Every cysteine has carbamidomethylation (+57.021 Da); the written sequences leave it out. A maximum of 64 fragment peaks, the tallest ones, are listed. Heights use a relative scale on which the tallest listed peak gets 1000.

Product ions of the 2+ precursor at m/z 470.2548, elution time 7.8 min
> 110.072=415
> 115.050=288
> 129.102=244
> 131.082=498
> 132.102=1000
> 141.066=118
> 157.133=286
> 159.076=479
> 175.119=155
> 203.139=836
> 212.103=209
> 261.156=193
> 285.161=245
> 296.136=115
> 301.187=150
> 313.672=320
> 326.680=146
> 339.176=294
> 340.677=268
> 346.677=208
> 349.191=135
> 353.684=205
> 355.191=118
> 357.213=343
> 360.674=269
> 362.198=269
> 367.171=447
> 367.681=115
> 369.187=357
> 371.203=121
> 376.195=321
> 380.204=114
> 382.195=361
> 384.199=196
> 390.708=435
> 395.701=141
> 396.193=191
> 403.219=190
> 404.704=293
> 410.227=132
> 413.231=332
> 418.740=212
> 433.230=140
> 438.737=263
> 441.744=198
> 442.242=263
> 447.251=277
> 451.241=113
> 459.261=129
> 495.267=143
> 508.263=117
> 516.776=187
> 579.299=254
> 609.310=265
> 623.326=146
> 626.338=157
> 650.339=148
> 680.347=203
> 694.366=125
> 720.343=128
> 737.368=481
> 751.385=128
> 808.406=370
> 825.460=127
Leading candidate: ASAHK[+114.0429]QAI - very strong
PTMs: a diglycine remnant of ubiquitin on K5
Formula: C39H66N14O13
Intensity explained: 49%
From protein: Glucose repressible protein 2 (grg2, Q9C1U5)
Protein positions: 66-73
Precursor neutral mass: 938.495 Da
Identified fragments:
- imm. H, 110.072
- a2, 131.082
- y1, 132.102
- b2-H2O, 141.066
- b2, 159.076
- y2, 203.139
- b3-H2O, 212.103
- SAH internal, 296.136
- a4, 339.176
- b6-NH3^2+, 360.674
- b4, 367.171
- b6^2+, 369.187
- K[+114.0429]Q internal, 371.203
- HK[+114.0429] internal, 380.204
- b7-H2O^2+, 395.701
- b7-NH3^2+, 396.193
- b7^2+, 404.704
- K[+114.0429]QA internal, 442.242
- AHK[+114.0429] internal, 451.241
- HK[+114.0429]Q internal, 508.263
- AHK[+114.0429]Q internal, 579.299
- b5, 609.310
- b6-NH3, 720.343
- b6, 737.368
- b7, 808.406

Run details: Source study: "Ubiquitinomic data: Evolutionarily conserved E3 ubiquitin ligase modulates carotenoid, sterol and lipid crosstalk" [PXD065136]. The sample material stems from Phaffia rhodozyma. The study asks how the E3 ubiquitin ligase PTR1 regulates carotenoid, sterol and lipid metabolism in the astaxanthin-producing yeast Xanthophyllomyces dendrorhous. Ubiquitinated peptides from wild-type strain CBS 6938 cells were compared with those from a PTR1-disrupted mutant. The sample: strain: CBS 6938; genotype: wild type; material: cells; time: 12 h culture; extract: K-ε-GG ubiquitin remnant peptide enrichment. Protein cleavage by trypsin. Peptides were fragmented with HCD and the spectra were recorded on Q Exactive HF-X.